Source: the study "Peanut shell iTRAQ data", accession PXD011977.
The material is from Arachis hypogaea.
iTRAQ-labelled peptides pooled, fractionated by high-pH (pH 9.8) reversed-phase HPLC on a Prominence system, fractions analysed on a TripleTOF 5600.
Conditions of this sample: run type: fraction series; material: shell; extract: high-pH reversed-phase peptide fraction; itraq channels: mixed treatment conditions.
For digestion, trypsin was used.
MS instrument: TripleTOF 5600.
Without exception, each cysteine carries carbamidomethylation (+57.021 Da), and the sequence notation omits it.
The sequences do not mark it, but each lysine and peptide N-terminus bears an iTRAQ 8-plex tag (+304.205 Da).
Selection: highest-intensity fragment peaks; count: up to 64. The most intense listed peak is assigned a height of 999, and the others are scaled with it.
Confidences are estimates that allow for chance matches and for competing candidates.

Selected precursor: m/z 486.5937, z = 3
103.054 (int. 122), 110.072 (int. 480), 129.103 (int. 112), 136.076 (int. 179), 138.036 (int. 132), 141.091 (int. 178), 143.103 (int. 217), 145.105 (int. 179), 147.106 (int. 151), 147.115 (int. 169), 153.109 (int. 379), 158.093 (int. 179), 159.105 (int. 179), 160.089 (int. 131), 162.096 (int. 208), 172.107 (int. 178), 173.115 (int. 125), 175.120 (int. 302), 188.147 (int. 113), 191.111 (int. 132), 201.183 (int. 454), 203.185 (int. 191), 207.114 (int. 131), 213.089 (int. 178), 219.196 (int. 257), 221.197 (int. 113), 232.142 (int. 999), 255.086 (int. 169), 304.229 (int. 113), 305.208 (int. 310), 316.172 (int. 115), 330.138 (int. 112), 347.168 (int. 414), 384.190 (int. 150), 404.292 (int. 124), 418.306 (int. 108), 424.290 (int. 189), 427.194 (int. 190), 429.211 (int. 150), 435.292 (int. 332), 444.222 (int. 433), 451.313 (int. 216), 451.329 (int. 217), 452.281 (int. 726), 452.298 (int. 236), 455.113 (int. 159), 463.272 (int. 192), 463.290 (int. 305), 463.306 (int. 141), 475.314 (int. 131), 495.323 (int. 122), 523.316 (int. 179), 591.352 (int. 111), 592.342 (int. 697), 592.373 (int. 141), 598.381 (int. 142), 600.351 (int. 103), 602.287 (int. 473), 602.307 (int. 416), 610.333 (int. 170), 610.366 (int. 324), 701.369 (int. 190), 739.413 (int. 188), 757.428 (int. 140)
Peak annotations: 158.093 is y1-NH3, 175.120 is y1, 232.142 is y2, 330.138 is y3-NH3, 347.168 is y3, 424.290 is a1, 427.194 is y4-NH3, 444.222 is y4, 452.281 is b1, 495.323 is a2, 523.316 is b2, 592.342 is b3-H2O, 602.287 is y6, 701.369 is y7, 739.413 is b4-H2O, 757.428 is b4
Possible sequences:
* FASFVSAPN(deam)GR, 99%
Mods: deamidation on N9
Calculated mass: 1456.7617 Da
Precursor mass error: -1.7 ppm
Cleavages seen: 8 of 10
Organism: Arachis hypogaea
Neutral mass: 1456.759 Da
Order taken from the database: S3-F4, S6-A7